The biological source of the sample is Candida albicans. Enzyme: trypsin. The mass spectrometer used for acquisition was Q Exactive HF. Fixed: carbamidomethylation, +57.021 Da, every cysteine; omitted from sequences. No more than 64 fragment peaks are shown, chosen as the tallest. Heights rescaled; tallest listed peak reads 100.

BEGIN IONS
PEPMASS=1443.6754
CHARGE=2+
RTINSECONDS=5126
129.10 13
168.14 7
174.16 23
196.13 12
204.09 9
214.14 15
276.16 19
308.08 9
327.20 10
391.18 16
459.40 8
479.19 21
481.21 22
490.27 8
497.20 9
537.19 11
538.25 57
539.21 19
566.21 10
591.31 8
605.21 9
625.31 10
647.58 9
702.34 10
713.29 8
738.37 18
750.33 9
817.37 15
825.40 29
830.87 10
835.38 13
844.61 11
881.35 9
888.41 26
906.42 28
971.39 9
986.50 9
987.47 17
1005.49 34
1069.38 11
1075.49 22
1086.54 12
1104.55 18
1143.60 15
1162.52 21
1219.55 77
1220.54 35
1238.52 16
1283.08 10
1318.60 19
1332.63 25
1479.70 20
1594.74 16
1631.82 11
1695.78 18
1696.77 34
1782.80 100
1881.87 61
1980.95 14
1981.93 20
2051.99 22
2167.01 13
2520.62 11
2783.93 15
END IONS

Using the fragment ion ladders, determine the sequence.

The 2+ precursor ion, m/z 1443.6754, has neutral mass 2885.336 Da.

In the y series, reading runs from the C-terminus and begins at water plus a proton (19.018):
y2 276.16: +257.14 = perhaps E + K, or R + T (order unknown)
y3 391.18: +115.02 = D
y4 538.25: +147.07 = F
y6 738.37: +200.12 = perhaps L/I + S, or T + V (order unknown)
y7 825.40: +87.03 = S
y9 1075.49: +250.09 = perhaps S + Y (order unknown)
y10 1162.52: +87.03 = S
y11 1219.55: +57.03 = G
y12 1332.63: +113.08 = L/I
y13 1479.70: +147.07 = F
y14 1594.74: +115.04 = D
y15 1695.78: +101.04 = T
y16 1782.80: +87.02 = S
y17 1881.87: +99.07 = V
y18 1980.95: +99.08 = V
y19 2051.99: +71.04 = A
y20 2167.01: +115.02 = D
From the final y ion to the full peptide (MH+): 719.33 = a stretch that the mass alone does not identify

The b ions, taken from the N-terminus, build up from a proton (1.007):
b ion 327.20: +326.19 = a stretch that the mass alone does not identify
b ion 490.27: +163.07 = Y
b ion 591.31: +101.04 = T
b ion 835.38: +244.07 = perhaps D + E, or M(+15.99) + P (order unknown)
b ion 906.42: +71.04 = A
b ion 1005.49: +99.07 = V
b ion 1104.55: +99.06 = V

Across the two ladders, b 591.31 to the complement of y 2167.01: 129.03 = E

Combined: [gap 326.19]YTEDAVVSTDFLGS[gap 250.09]S[gap 200.12]FD[gap 257.14]. These steps give only the mass of each gap. L is written for L/I.

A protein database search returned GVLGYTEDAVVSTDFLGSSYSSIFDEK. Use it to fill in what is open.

Gap 326.19 -> GVLG (326.195)
Gap 250.09 -> SY (250.095)
Gap 200.12 -> SI (200.116)
Gap 257.14 -> EK (257.138)
Total: 2885.349 Da calculated, 2885.336 Da from the precursor.

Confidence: almost certain, 99%
Peak assignments: a2 at 129.10 | y2 at 276.16 | b4 at 327.20 | y3 at 391.18 | b5 at 490.27 | y4 at 538.25 | b6 at 591.31 | b7-18 at 702.34 | y6 at 738.37 | b8-18 at 817.37 | y7 at 825.40 | b8 at 835.38 | b9-18 at 888.41 | b9 at 906.42 | b10-18 at 987.47 | b10 at 1005.49 | y9 at 1075.49 | b11-18 at 1086.54 | b11 at 1104.55 | y10 at 1162.52 | y11 at 1219.55 | y12 at 1332.63 | y13 at 1479.70 | y14 at 1594.74 | y15 at 1695.78 | y16 at 1782.80 | y17 at 1881.87 | y18 at 1980.95 | y19 at 2051.99 | y20 at 2167.01